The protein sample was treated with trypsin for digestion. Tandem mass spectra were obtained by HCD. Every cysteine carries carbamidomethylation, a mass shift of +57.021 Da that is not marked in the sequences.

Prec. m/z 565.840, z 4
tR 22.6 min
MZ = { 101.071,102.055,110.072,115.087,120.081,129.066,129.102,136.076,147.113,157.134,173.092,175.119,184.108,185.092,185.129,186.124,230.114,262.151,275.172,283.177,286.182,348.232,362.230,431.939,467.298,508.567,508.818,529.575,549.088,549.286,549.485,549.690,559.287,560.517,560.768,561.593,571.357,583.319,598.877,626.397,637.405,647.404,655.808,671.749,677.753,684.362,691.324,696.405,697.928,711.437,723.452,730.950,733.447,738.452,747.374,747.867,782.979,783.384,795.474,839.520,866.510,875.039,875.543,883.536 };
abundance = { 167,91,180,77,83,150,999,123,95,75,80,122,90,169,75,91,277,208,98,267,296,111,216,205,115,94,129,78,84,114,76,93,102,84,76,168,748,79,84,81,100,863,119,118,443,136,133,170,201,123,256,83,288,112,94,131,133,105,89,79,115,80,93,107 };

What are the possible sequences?
GATPGKALVATPGKKGAAIPAKGAK (90%)

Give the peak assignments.
y1-H2O = 129.102 | y14²⁺ = 647.404 | y6 = 571.357 | y22³⁺ = 677.753 | y6²⁺ = 286.182 | y16²⁺ = 733.447 | b3 = 230.114 | int(PGK) = 283.177 | y14³⁺ = 431.939 | y15²⁺ = 697.928 | b8 = 696.405 | parent-NH3⁴⁺ = 561.593 | a2 = 101.071 | b2 = 129.066 | y17²⁺ = 782.979 | y22⁴⁺ isotope = 508.818 | y23³⁺ = 711.437 | b10 = 866.510 | int(PGKAL) = 467.298 | y8-NH3 = 738.452 | y10 = 883.536 | y3 = 275.172 | y1 = 147.113 | y22⁴⁺ = 508.567 | y19²⁺ isotope = 875.543 | int(GK) = 186.124 | b9 = 795.474 | y13²⁺ = 598.877 | y20³⁺ = 626.397 | int(AT) = 173.092 | y19²⁺ = 875.039 | y18²⁺ = 839.520 | b7 = 583.319 | int(AL) = 185.129 | int(AL-CO) = 157.134